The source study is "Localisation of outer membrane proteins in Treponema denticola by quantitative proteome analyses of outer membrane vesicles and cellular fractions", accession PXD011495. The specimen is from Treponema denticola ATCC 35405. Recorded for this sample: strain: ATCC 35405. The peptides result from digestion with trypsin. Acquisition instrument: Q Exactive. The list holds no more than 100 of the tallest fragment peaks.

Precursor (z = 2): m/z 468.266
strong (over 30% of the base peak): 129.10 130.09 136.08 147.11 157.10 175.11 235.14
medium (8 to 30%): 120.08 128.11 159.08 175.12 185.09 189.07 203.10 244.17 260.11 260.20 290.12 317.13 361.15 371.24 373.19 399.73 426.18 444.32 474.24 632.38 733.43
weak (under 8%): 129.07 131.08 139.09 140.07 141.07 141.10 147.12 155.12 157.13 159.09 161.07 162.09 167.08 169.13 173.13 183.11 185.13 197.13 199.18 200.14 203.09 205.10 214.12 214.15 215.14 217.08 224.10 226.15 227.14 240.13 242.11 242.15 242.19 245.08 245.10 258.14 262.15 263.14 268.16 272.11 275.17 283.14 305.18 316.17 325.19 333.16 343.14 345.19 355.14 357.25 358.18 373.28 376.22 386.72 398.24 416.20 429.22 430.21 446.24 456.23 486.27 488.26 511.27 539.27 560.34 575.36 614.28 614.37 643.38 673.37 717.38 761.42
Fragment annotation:
129.10 y1-H2O+
130.09 y1-NH3+
147.11 y1+
175.11 a2+
185.09 b2-H2O+
203.10 b2+
242.19 y2-H2O+
260.11 GMA internal
260.20 y2+
272.11 TGM-H2O internal
290.12 TGM internal
316.17 MAL internal
361.15 TGMA internal
373.19 GMAL internal
373.28 y3+
444.32 y4+
575.36 y5+
632.38 y6+
733.43 y7+
Peptide call: TTTGMALLK (99%)
PTMs: none; Molecular formula: C40H74N10O13S; Calculated monoisotopic mass: 934.5158 Da; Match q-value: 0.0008; Protein match: Oligopeptide/dipeptide ABC transporter, ATP-binding protein (TDE_1075, Q73NS7); Residues: 51-59; Organism: Treponema denticola; Order not fixed by the main ion series: none